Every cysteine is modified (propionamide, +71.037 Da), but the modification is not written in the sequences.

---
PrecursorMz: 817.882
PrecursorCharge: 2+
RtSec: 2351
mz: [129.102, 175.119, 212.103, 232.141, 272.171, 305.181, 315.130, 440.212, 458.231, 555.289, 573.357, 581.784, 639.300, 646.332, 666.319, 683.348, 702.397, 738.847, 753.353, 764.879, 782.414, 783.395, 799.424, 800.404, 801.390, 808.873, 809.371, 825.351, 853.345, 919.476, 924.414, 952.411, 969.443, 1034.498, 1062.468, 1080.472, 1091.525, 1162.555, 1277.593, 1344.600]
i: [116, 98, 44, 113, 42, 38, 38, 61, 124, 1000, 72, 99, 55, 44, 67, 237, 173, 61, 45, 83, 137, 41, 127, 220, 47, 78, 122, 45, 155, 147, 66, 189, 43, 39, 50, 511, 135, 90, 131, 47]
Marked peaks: y1 = 175.119, y2 = 232.141, y4 = 458.231, y5 = 555.289, y6 = 683.348, y7 = 782.414, y8 = 919.476, y9 = 1034.498, y10 = 1091.525, y11 = 1162.555, y11^2+ = 581.784, y12 = 1277.593, y12^2+ = 639.300, y14^2+ = 738.847, b9 = 853.345, b10 = 952.411, b11 = 1080.472, y6-NH3 = 666.319, b3-H2O = 212.103, b11-H2O = 1062.468, a9 = 825.351, a10 = 924.414, precursor-H2O^2+ = 808.873, precursor-NH3^2+ = 809.371, internal AQD = 315.130
Possible peptides:
- ASAQDAGDHVQPPEGR (99%)
PTMs: none; Chemical formula: C66H103N23O26; Calculated mass: 1633.7445 Da; Cleavages seen: 12 of 15; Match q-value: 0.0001

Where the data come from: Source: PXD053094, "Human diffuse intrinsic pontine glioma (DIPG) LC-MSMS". The biological material was derived from Homo sapiens. Experimental condition: material: anti-Flag immunoprecipitate from whole-cell lysate; extract: Flag affinity pull-down, SDS-PAGE gel bands. The digestion used trypsin. Fragmentation by HCD; spectra measured on Q Exactive HF.